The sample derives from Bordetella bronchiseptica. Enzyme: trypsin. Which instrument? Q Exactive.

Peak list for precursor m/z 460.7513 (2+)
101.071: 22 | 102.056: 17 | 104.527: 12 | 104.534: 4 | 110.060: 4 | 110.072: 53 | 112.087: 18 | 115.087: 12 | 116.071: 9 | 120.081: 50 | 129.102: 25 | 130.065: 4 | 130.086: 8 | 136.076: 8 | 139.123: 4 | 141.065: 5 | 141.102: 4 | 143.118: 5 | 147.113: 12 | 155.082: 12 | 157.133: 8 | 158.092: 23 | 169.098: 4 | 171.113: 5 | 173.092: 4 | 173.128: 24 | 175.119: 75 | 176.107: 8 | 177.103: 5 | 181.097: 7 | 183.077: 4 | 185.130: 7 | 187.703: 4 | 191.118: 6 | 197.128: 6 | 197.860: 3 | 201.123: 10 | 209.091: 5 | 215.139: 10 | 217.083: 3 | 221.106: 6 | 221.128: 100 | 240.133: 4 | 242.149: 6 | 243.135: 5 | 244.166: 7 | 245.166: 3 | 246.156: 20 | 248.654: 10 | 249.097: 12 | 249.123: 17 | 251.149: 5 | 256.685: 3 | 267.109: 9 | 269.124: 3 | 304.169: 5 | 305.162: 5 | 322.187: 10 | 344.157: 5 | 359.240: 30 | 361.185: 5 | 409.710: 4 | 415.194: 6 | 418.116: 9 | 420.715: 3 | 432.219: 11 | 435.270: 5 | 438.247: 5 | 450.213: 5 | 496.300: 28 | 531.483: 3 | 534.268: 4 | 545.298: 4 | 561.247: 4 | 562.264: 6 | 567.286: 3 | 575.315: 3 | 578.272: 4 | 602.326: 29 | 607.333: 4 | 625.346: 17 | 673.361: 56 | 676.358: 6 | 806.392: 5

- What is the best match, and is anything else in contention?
  [Gln->pyro-Glu]-QAIEHLAR
Est. probability: 0.99

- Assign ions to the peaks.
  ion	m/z
y_1+	175.119
y_2+	246.156
y_3+	359.240
y_4+	496.300
y_4++	248.654
y_5+	625.346
b_2+	183.077
b_5+	562.264
y_1-NH3+	158.092
y_5-H2O+	607.333
y_5-H2O++	304.169
a_2+	155.082
a_5+	534.268
int HLA	322.187
imm(Q)	101.071
imm(E)	102.056
imm(H)	110.072
imm(R-NH3)	112.087